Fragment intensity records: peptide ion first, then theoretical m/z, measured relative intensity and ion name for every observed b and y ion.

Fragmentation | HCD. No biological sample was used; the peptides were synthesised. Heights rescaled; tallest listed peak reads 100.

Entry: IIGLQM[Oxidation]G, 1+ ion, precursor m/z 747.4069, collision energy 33
223.075 | 50 = y2+
227.175 | 34 = b2+
284.197 | 100 = b3+
351.133 | 61 = y3+
397.281 | 17 = b4+
464.217 | 9 = y4+
521.239 | 15 = y5+
525.340 | 12 = b5+
634.323 | 9 = y6+
672.375 | 3 = b6+

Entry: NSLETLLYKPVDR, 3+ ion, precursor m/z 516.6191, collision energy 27
175.119 | 7 = y1+
202.082 | 20 = b2+
243.637 | 4 = y4++
307.685 | 3 = y5++
315.166 | 8 = b3+
389.214 | 5 = y3+
445.758 | 10 = y7++
486.267 | 32 = y4+
502.300 | 13 = y8++
552.824 | 40 = y9++
614.362 | 11 = y5+
617.346 | 100 = y10++
673.888 | 92 = y11++
717.404 | 35 = y12++
777.425 | 17 = y6+
890.509 | 9 = y7+
1003.594 | 2 = y8+
1104.641 | 2 = y9+

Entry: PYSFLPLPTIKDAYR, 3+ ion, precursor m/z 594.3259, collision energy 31
175.119 | 8 = y1+
261.123 | 40 = b2+
326.674 | 6 = y5++
338.182 | 2 = y2+
348.155 | 20 = b3+
383.216 | 4 = y6++
409.219 | 22 = y3+
433.740 | 3 = y7++
482.267 | 100 = y8++
495.224 | 14 = b4+
524.246 | 21 = y4+
538.809 | 6 = y9++
587.335 | 72 = y10++
608.308 | 31 = b5+
643.877 | 24 = y11++
652.341 | 27 = y5+
705.361 | 5 = b6+
717.411 | 5 = y12++
760.927 | 27 = y13++
765.425 | 14 = y6+
818.445 | 6 = b7+
842.459 | 11 = y14++
866.473 | 8 = y7+
963.526 | 49 = y8+
1076.610 | 4 = y9+
1173.663 | 30 = y10+

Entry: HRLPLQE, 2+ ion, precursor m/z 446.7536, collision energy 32
148.060 | 28 = y1+
252.656 | 40 = b4++
276.119 | 9 = y2+
294.167 | 31 = b2+
309.198 | 35 = b5++
373.227 | 34 = b6++
407.251 | 35 = b3+
486.256 | 7 = y4+
617.388 | 100 = b5+
745.447 | 15 = b6+
755.441 | 10 = y6+

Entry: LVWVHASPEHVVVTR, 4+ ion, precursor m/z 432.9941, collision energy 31
175.119 | 50 = y1+
213.160 | 16 = b2+
276.167 | 8 = y2+
318.187 | 2 = b5++
353.705 | 4 = b6++
355.719 | 32 = y6++
375.235 | 38 = y3+
399.239 | 2 = b3+
411.223 | 83 = y11+++
420.240 | 2 = y7++
444.246 | 17 = y12+++
468.767 | 33 = y8++
474.303 | 100 = y4+
485.270 | 14 = b13+++
506.272 | 32 = y13+++
510.269 | 8 = b9++
512.283 | 28 = y9++
539.295 | 28 = y14+++
547.801 | 34 = y10++
573.372 | 62 = y5+
616.331 | 68 = y11++
665.865 | 17 = y12++
710.431 | 12 = y6+
839.473 | 4 = y7+
936.526 | 17 = y8+
1019.531 | 3 = b9+
1023.558 | 17 = y9+
1094.595 | 10 = y10+

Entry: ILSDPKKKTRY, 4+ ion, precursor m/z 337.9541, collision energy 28
227.175 | 15 = b2+
284.166 | 1 = y4++
307.527 | 100 = y7+++
314.207 | 3 = b3+
338.182 | 4 = y2+
348.214 | 5 = y5++
374.880 | 3 = y9+++
412.261 | 26 = y6++
412.575 | 4 = y10+++
429.234 | 5 = b4+
439.230 | 8 = y3+
460.787 | 62 = y7++
518.301 | 7 = y8++
561.817 | 36 = y9++
567.325 | 14 = y4+
695.420 | 15 = y5+
823.515 | 2 = y6+

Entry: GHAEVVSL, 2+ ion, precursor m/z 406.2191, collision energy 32
110.071 | 24 = imm H
132.102 | 92 = y1+
195.088 | 64 = b2+
219.134 | 100 = y2+
266.125 | 47 = b3+
395.167 | 96 = b4+
494.236 | 98 = b5+
593.304 | 25 = b6+
680.336 | 5 = b7+

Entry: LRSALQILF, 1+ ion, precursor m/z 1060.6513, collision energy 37
270.192 | 47 = b2+
279.170 | 28 = y2+
357.224 | 33 = b3+
428.262 | 42 = b4+
541.346 | 42 = b5+
669.404 | 100 = b6+
782.488 | 26 = b7+
895.572 | 49 = b8+

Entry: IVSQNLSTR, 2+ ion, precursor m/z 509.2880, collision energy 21
213.160 | 45 = b2+
276.167 | 2 = y2+
300.192 | 3 = b3+
363.199 | 8 = y3+
403.212 | 18 = y7++
428.250 | 1 = b4+
452.746 | 5 = y8++
476.283 | 3 = y4+
542.293 | 2 = b5+
590.326 | 9 = y5+
655.377 | 2 = b6+
718.384 | 5 = y6+
805.416 | 100 = y7+
904.485 | 7 = y8+

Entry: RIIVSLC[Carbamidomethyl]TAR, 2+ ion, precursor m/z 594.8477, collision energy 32
175.119 | 100 = y1+
246.156 | 8 = y2+
270.192 | 7 = b2+
341.734 | 5 = b6++
347.204 | 5 = y3+
383.277 | 8 = b3+
482.345 | 13 = b4+
507.234 | 5 = y4+
569.377 | 17 = b5+
620.318 | 9 = y5+
682.461 | 37 = b6+
707.350 | 27 = y6+
806.419 | 35 = y7+
842.492 | 24 = b7+
919.503 | 62 = y8+
943.539 | 19 = b8+
1014.576 | 37 = b9+
1032.587 | 76 = y9+

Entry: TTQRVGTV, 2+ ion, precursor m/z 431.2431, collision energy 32
118.086 | 14 = y1+
203.103 | 15 = b2+
219.134 | 8 = y2+
375.224 | 5 = y4+
380.719 | 4 = y7++
487.262 | 12 = b4+
531.325 | 22 = y5+
586.331 | 3 = b5+
643.352 | 21 = b6+
659.383 | 100 = y6+
744.400 | 10 = b7+
760.431 | 32 = y7+

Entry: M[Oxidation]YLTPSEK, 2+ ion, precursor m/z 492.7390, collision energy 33
147.113 | 34 = y1+
230.624 | 1 = y4++
276.155 | 12 = y2+
311.106 | 20 = b2+
363.187 | 17 = y3+
424.190 | 18 = b3+
460.240 | 100 = y4+
525.238 | 2 = b4+
561.288 | 54 = y5+
674.372 | 37 = y6+
837.435 | 13 = y7+